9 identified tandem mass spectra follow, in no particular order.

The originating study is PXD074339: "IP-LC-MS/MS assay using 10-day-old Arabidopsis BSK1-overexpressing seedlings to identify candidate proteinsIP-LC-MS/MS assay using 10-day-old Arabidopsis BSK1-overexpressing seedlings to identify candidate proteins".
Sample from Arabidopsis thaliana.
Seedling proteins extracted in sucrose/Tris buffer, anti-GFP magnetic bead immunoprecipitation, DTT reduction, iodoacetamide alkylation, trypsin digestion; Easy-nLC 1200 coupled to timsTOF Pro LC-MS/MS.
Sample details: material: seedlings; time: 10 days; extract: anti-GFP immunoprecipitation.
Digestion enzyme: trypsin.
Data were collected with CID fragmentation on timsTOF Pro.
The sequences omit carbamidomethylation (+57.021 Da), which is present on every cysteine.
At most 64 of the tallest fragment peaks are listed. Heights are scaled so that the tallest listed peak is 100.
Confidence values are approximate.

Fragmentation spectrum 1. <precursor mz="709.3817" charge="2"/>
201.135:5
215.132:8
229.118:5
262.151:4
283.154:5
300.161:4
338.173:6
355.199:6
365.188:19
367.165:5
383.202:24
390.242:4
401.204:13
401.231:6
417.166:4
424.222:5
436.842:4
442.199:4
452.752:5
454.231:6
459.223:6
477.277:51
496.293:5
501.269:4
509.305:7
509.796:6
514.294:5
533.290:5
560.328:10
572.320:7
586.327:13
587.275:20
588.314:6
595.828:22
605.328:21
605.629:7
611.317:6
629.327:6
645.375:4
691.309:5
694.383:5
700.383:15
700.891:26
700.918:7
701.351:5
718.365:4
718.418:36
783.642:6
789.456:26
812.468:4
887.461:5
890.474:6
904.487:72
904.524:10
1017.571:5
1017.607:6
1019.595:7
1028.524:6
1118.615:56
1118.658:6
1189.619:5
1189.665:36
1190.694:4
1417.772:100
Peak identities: 390.24 [y3 +KDK] | 477.28 [y4 +S] | 605.33 [y5 +Q] | 718.42 [y6 +L] | 789.46 [y7 +A] | 904.49 [y8 +D] | 452.75 [y8²⁺] | 1017.57 [y9 +L] | 1118.62 [y10 +T] | 1189.67 [y11 +A] | 229.12 [b2 +EV] | 300.16 [b3 +A] | 401.20 [b4 +T] | 514.29 [b5 +L] | 629.33 [b6 +D] | 1028.52 [b10] | 588.31 [y5-NH3] | 887.46 [y8-NH3] | 586.33 [y11-H2O²⁺] | 383.20 [b4-H2O] | 496.29 [b5-H2O] | 611.32 [b6-H2O] | 700.38 [precursor-H2O²⁺] | 1417.77 [precursor] | 459.22 [internal QSKD] | 700.89 [precursor-H2O²⁺ M+1]
Assignment: EVATLDALQSKDK
Confidence: 0.99
PTMs: none; Formula: C60H104N16O23; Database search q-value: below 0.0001; Neutral mass: 1416.749 Da

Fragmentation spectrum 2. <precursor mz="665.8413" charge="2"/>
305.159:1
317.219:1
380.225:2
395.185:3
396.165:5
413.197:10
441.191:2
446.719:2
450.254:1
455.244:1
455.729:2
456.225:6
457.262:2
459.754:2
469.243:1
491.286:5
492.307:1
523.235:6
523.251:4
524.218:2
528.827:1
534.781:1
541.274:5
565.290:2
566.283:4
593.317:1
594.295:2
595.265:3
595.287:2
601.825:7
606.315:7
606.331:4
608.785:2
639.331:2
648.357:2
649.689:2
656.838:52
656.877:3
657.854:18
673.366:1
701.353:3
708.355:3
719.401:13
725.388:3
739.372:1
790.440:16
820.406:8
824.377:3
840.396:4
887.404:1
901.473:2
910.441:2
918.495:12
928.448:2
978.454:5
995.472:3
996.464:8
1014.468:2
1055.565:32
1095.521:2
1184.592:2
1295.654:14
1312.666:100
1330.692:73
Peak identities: 317.22 [y3 +VAK] | 491.29 [y5 +SS] | 606.32 [y6 +D] | 719.40 [y7 +L] | 790.44 [y8 +A] | 918.50 [y9 +Q] | 459.75 [y9²⁺] | 1055.57 [y10 +H] | 601.83 [y11²⁺ +F] | 413.20 [b3 +QFH] | 725.39 [b6 +QAL] | 840.40 [b7 +D] | 1014.47 [b9 +SS] | 1184.59 [b11 +VA] | 901.47 [y9-NH3] | 395.19 [b3-H2O] | 396.17 [b3-NH3] | 523.24 [b4-H2O] | 594.30 [b5-H2O] | 595.27 [b5-NH3] | 708.36 [b6-NH3] | 996.46 [b9-H2O] | 1095.52 [b10-H2O] | 656.84 [precursor-H2O²⁺] | 1330.69 [precursor]
Assignment: QFHQALDSSVAK
Confidence: 0.99
PTMs: none; Formula: C58H91N17O19; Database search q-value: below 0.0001; Neutral mass: 1329.668 Da

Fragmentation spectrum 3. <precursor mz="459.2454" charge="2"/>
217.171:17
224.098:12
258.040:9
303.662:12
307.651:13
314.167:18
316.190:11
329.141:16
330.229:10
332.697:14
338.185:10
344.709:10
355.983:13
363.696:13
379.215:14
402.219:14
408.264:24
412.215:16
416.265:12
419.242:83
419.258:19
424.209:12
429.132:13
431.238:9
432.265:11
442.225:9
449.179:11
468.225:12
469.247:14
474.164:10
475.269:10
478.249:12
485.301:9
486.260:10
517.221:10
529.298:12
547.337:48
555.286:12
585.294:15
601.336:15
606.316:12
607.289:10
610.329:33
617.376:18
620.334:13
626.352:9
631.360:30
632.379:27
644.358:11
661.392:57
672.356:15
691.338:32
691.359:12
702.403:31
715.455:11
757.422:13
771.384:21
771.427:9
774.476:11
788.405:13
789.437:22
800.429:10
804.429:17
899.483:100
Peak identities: 431.24 [y3 +HFK] | 631.36 [y5 +SI] | 316.19 [y5²⁺] | 702.40 [y6 +A] | 789.44 [y7 +S] | 771.38 [b7] | 771.43 [y7-H2O] | 469.25 [b5-H2O] | 607.29 [b6-NH3] | 303.66 [b6-H2O²⁺]
Assignment: QSASIHFK
Confidence: 0.90
PTMs: none; Formula: C41H64N12O12; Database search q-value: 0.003; Neutral mass: 916.476 Da

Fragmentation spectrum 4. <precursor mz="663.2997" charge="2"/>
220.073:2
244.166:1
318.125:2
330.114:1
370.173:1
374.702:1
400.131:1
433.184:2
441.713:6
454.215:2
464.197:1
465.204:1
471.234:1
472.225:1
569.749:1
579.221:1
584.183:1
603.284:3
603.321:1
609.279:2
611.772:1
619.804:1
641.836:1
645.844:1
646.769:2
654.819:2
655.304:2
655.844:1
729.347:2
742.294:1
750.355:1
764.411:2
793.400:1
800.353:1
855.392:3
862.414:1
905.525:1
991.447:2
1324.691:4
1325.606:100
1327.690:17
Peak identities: 464.20 [y3 +ECR] | 579.22 [y4 +D] | 742.29 [y5 +Y] | 471.23 [b4] | 862.41 [b7 +LYD] | 991.45 [b8 +E] | 318.13 [y2-NH3] | 454.22 [b4-NH3] | 1325.61 [precursor]
Assignment: RAQDLYDECR
Confidence: 0.90
PTMs: only the fixed ones; Formula: C53H84N18O20S; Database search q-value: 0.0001; Neutral mass: 1324.585 Da

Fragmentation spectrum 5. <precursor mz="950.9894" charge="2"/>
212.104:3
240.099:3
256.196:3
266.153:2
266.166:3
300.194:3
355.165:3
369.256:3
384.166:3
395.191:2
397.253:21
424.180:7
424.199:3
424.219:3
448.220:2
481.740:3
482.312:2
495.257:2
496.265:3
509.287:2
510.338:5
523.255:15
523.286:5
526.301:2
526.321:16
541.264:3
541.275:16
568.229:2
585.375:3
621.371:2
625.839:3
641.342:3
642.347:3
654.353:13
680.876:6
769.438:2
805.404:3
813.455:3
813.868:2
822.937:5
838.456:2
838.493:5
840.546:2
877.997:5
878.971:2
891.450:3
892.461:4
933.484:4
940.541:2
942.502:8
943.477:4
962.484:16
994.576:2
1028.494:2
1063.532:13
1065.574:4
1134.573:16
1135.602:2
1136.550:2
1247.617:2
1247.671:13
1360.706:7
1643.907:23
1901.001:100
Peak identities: 526.30 [y4] | 641.34 [y5 +D] | 891.45 [y7 +SY] | 962.48 [y8 +A] | 481.74 [y8²⁺] | 1063.53 [y9 +T] | 1134.57 [y10 +A] | 1247.62 [y11 +L] | 1360.71 [y12 +I] | 680.88 [y12²⁺] | 1643.91 [y15 +PSV] | 355.17 [b3 +[Acetyl]-SQP] | 541.26 [b5 +SV] | 654.35 [b6 +I] | 838.46 [b8 +LA] | 509.29 [y4-NH3] | 813.46 [y15-H2O²⁺] | 240.10 [b2-H2O] | 424.18 [b4-H2O] | 523.26 [b5-H2O] | 942.50 [precursor-NH3²⁺] | 1901.00 [precursor] | 300.19 [internal SVI]
Assignment: [Acetyl]-SQPSVILATASYDHTIR
Confidence: 0.99
PTMs: acetylation on the N-terminus; Formula: C83H133N23O28; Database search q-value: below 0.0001; Neutral mass: 1899.964 Da

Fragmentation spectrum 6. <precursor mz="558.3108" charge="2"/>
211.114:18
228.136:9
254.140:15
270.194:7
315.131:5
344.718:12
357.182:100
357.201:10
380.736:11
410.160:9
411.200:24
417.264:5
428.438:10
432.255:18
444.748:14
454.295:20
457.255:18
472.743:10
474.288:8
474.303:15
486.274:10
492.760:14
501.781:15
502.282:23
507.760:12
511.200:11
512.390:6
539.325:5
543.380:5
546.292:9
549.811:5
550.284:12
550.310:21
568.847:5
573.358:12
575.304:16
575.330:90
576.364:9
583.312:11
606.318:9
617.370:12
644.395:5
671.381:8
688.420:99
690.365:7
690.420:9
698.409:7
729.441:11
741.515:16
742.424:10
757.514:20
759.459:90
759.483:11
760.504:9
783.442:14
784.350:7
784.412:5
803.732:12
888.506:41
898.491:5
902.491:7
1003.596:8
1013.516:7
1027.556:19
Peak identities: 417.26 [y4] | 474.29 [y5 +G] | 575.33 [y6 +T] | 688.42 [y7 +I] | 344.72 [y7²⁺] | 759.46 [y8 +A] | 888.51 [y9 +E] | 444.75 [y9²⁺] | 501.78 [y10²⁺ +N] | 228.14 [b2 +IN] | 357.18 [b3 +E] | 457.26 [y5-NH3] | 671.38 [y7-NH3] | 742.42 [y8-NH3] | 492.76 [y10-H2O²⁺] | 211.11 [b2-NH3] | 411.20 [b4-NH3] | 549.81 [precursor-NH3²⁺]
Assignment: INEAITGKGGR
Confidence: 0.99
PTMs: none; Formula: C46H82N16O16; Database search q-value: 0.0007; Neutral mass: 1114.607 Da

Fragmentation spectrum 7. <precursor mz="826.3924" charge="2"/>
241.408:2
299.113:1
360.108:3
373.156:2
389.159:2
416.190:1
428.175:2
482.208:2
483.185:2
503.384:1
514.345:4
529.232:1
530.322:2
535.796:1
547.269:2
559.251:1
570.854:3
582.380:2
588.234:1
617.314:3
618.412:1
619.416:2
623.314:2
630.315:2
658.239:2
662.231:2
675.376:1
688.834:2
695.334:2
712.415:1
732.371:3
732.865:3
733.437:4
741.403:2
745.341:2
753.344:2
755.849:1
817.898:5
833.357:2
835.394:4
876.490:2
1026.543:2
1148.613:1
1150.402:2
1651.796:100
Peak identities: 876.49 [y8] | 1148.61 [y11 +ANS] | 732.37 [y14²⁺ +AED] | 389.16 [b4] | 1150.40 [b12] | 753.34 [b15²⁺ +KKV] | 623.31 [y12-H2O²⁺] | 817.90 [precursor-NH3²⁺] | 1651.80 [precursor]
Assignment: STAEDANSSGDDKKVK
Confidence: 0.90
PTMs: none; Formula: C65H110N20O30; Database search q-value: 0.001; Neutral mass: 1650.770 Da

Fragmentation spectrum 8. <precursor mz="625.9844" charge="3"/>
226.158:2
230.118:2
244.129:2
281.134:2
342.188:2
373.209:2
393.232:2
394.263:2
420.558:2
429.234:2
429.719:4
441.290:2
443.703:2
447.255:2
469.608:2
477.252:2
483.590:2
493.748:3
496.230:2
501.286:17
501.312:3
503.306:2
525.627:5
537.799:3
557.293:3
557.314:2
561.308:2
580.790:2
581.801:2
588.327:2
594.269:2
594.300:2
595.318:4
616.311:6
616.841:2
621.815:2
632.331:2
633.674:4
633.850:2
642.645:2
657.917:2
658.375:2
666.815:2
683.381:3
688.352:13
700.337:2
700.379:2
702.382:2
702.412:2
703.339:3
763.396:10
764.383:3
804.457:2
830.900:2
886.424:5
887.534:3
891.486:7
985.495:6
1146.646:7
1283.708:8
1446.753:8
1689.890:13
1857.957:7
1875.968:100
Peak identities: 501.29 [y5] | 616.31 [y6 +D] | 763.40 [y7 +F] | 891.49 [y8 +K] | 1146.65 [y11 +GVV] | 1283.71 [y12 +H] | 1446.75 [y13 +Y] | 525.63 [y14³⁺ +K] | 1689.89 [y15 +D] | 886.42 [b8] | 443.70 [b8²⁺] | 985.50 [b9 +V] | 557.29 [b10²⁺ +K] | 688.35 [b12²⁺ +FD] | 633.85 [y12-NH3²⁺] | 621.82 [b11-H2O²⁺] | 230.12 [internal ATG] | 393.23 [internal HGVV]
Assignment: ADDKYHGVVKFDPATGR
Confidence: 0.99
PTMs: none; Formula: C83H126N24O26; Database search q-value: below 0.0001; Neutral mass: 1874.931 Da

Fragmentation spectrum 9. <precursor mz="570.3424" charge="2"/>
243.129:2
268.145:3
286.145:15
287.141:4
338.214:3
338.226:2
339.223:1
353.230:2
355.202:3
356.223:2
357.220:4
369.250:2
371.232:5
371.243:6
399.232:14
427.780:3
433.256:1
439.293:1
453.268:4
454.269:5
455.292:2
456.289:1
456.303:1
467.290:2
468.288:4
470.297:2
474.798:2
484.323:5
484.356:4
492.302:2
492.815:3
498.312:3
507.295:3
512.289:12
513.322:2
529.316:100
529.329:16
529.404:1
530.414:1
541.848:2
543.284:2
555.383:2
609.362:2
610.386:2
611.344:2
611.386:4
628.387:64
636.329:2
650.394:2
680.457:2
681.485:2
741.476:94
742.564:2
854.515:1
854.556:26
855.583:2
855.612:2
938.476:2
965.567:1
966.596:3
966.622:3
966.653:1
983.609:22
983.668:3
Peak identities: 529.32 [y4] | 628.39 [y5 +V] | 741.48 [y6 +L] | 371.23 [y6²⁺] | 854.56 [y7 +I] | 427.78 [y7²⁺] | 983.61 [y8 +E] | 492.30 [y8²⁺] | 541.85 [y9²⁺ +V] | 286.15 [b3 +GVE] | 399.23 [b4 +I] | 611.39 [b6 +LV] | 965.57 [b9 +PKE] | 287.14 [y2-NH3] | 512.29 [y4-NH3] | 610.39 [y5-H2O] | 611.34 [y5-NH3] | 338.21 [internal EIL-H2O] | 355.20 [internal PKE] | 356.22 [internal EIL] | 454.27 [internal VPKE] | 455.29 [internal VEIL]
Assignment: GVEILVPKER
Confidence: 0.99
PTMs: none; Formula: C51H90N14O15; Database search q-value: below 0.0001; Neutral mass: 1138.670 Da